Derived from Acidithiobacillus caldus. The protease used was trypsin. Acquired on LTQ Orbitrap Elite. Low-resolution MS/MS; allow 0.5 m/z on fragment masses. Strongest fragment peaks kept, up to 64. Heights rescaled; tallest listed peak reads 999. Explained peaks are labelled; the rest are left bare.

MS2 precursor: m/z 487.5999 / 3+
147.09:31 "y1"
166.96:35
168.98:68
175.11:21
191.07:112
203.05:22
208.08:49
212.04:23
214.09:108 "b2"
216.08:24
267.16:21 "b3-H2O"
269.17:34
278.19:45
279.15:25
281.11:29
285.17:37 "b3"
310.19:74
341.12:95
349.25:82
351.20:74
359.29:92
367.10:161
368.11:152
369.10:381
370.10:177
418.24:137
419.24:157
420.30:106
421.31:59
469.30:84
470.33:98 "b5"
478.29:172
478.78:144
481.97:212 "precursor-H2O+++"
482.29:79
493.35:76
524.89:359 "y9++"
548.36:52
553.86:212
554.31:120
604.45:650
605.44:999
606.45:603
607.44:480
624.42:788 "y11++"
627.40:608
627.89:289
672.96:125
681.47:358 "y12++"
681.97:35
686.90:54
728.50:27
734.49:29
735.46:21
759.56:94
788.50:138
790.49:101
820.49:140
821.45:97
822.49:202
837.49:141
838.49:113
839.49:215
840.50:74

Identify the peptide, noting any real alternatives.
VNAQGIIEDARFK
Assignment confidence: 90%
Alternatives: -

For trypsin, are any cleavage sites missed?
1, located after R11.

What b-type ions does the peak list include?
b2, b3 and b5.